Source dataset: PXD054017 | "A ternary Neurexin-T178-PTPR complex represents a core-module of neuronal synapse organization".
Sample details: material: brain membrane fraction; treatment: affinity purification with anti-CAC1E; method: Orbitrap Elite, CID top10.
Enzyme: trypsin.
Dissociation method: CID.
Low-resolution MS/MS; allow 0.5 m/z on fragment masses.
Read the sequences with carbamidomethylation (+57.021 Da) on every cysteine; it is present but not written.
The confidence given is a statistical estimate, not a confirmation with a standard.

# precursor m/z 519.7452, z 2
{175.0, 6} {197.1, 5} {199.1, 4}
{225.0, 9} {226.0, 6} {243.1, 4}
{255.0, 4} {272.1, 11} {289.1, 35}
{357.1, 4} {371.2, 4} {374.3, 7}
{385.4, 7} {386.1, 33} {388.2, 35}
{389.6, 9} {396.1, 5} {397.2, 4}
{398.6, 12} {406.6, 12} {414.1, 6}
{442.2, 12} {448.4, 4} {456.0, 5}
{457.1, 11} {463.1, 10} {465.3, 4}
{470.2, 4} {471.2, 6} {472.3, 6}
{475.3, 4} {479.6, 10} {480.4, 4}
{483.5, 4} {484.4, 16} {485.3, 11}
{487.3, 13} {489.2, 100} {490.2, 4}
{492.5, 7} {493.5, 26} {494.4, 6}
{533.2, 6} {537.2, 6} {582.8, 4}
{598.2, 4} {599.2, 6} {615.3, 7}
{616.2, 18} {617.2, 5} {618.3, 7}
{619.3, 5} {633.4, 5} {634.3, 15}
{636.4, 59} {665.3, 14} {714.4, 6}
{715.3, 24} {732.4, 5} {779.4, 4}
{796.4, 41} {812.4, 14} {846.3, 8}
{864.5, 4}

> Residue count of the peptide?
8 amino acid residues.

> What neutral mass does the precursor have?
(m/z − 1.00728) × 2 = 1037.476 Da.

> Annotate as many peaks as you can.
  175.0 y1 +R
  289.1 y2 +N
  388.2 y3 +V
  489.2 y4 +T
  636.4 y5 +F
  796.4 y6 +C
  398.6 y6^2
  243.1 b2 +QN
  864.5 b7
  272.1 y2-17
  371.2 y3-17
  471.2 y4-18
  472.3 y4-17
  618.3 y5-18
  779.4 y6-17
  225.0 b2-18
  386.1 b3-17
  533.2 b4-17
  732.4 b6-18
  846.3 b7-18
  490.2 y4 isotope

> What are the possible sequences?
QNCFTVNR
Conf.: confident
Also possible: none found